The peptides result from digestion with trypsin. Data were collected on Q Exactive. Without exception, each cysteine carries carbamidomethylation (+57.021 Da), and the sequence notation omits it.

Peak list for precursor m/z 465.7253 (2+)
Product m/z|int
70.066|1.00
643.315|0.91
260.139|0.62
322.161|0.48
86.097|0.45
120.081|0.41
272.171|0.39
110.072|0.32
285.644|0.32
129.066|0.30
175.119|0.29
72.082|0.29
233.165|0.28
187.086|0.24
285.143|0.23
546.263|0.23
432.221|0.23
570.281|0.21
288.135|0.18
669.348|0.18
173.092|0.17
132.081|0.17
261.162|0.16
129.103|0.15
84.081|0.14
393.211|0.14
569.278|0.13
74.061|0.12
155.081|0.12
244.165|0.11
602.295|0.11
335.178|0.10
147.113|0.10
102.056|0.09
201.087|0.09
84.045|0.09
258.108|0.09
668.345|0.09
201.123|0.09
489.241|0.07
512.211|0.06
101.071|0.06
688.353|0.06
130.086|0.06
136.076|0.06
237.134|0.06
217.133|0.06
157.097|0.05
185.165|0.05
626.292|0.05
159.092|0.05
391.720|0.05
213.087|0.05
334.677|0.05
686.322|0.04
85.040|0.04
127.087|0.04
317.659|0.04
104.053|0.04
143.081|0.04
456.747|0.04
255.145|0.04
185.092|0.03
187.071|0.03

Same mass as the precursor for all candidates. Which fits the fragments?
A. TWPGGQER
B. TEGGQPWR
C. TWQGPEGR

Option A: TWPGGQER. Number of matched b and y ions: 7 for A, 1 for B and 4 for C.

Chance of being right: 0.99
Labelled peaks:
70.066 → Imm-P
74.061 → a1
84.045 → Imm-E-H2O
101.071 → Imm-Q
102.056 → Imm-E
159.092 → Imm-W
175.119 → y1
260.139 → a2
288.135 → b2
322.161 → y6²⁺
432.221 → y3
489.241 → y4
546.263 → y5
626.292 → y6-NH3
643.315 → y6